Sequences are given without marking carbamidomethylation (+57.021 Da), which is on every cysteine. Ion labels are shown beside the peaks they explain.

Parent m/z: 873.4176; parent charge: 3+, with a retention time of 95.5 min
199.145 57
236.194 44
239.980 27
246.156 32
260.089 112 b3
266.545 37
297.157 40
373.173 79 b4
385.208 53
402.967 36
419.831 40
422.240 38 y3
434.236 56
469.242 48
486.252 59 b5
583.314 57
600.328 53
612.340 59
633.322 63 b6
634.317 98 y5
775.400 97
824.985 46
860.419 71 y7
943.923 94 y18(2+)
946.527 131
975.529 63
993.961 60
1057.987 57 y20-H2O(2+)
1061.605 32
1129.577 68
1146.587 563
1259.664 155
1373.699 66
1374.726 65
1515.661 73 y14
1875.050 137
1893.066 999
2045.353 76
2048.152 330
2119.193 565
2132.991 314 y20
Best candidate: SGDLLFVSGQVGSHTDGTPEPDFQK - probable, 90%
Modifications: none; Elemental formula: C114H172N30O41; Calculated mass: 2617.2296 Da; Mass error: +0.5 ppm; Matched intensity: 21%; Neutral mass: 2617.231 Da; Order not shown by the fragments: S1-D3, S8-V11, G12-T18, P19-E20, P21-D22, F23-K25

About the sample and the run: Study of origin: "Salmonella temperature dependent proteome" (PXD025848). This one is from Salmonella enterica subsp. enterica serovar Typhimurium str. 14028S. Experimental condition: strain: 14028s (NCTC 12023); genotype: wild type; material: whole cell lysate; treatment: growth temperature 20 °C; medium: LB medium. The digestion used trypsin. The data come from Q Exactive.